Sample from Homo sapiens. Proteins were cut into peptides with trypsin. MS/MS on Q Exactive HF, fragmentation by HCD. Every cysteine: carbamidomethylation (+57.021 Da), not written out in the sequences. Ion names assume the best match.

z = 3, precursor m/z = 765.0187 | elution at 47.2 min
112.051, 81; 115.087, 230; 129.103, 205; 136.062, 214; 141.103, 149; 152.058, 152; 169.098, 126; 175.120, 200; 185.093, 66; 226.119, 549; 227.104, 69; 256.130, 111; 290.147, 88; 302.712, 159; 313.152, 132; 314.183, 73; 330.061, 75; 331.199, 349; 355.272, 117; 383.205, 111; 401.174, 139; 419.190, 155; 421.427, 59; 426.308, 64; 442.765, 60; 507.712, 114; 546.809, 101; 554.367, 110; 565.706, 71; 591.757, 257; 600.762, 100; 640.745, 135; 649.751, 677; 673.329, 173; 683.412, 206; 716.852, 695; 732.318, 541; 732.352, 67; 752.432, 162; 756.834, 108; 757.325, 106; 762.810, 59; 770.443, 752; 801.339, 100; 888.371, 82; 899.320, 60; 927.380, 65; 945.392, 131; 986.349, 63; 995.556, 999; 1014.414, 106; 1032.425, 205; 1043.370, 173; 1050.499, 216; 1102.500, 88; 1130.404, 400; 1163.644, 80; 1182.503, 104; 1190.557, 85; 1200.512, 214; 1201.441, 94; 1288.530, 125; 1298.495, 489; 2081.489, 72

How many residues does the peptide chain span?
22 amino acid residues.

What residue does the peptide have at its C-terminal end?
R (arginine).

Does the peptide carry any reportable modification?
Reportable modification: yes; phosphorylation on S16.

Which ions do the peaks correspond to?
175.120 y1, 290.147 y2, 419.190 y3, 732.318 y6, 899.320 y7, 986.349 y8, 1043.370 y9, 1130.404 y10, 565.706 y10++, 1201.441 y11, 1298.495 y12, 649.751 y12++, 355.272 b3, 426.308 b4, 554.367 b6, 683.412 b7, 770.443 b8, 995.556 b10, 546.809 b11++, 1163.644 b12, 801.339 y7-H3PO4, 888.371 y8-H3PO4, 945.392 y9-H3PO4, 1032.425 y10-H3PO4, 1200.512 y12-H3PO4, 600.762 y12-H3PO4++, 640.745 y12-H2O++, 756.834 y15-H3PO4++, 752.432 b8-H2O, 141.103 int PA-CO, 169.098 int PA, 185.093 int SP, 226.119 int PQ, 256.130 int PAS, 313.152 int SPQ

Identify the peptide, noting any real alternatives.
KLIAGAESPQPASGSS[Phospho]PSEEDR (confidence 99%)

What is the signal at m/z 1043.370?
That peak, m/z 1043.370, is y9: the last 9 residues (GSSPSEEDR), charge 1+.